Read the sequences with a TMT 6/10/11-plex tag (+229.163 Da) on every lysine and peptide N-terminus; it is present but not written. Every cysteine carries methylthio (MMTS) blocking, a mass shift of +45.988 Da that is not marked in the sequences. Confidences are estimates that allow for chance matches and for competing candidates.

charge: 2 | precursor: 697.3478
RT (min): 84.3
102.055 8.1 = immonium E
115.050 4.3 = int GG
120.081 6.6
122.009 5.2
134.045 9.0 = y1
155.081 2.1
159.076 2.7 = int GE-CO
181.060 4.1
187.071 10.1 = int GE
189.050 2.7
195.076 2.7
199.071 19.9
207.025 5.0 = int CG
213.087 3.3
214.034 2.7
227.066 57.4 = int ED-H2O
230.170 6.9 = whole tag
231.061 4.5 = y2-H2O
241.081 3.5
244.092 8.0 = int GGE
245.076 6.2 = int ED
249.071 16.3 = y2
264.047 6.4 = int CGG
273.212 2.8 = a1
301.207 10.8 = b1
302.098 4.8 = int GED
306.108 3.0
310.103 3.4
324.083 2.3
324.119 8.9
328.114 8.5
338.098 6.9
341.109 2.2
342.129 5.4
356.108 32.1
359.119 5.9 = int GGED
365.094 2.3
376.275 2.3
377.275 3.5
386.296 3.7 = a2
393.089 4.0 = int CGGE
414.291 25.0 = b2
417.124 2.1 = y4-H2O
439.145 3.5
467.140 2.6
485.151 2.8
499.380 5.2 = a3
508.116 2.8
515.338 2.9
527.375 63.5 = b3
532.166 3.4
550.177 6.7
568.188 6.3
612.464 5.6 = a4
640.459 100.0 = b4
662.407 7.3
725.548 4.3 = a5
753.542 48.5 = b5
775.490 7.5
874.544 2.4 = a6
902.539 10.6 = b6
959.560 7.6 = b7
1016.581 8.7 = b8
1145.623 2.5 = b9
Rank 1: ALLLLCGGEDD (prob. 0.99)
Mods: only the fixed ones
Elemental formula: C56[13C]4H101N12[15N]O20S2
Theoretical neutral mass: 1392.6832 Da
Precursor mass error: -1.5 ppm
Explained intensity: 72%
Protein's organism: Mus musculus
Measured neutral mass: 1392.681 Da

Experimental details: The sample was sourced from Mus musculus. Recorded for this sample: strain: C57BL/6J; material: quadriceps muscle; extract: TiO2 phosphopeptide enrichment (acetyl-lysine flow-through); sex: female; mixed groups: young, aged, aged + Corylin, pooled reference. Cleaved with trypsin. Measurements were performed with Orbitrap Fusion Lumos as the instrument.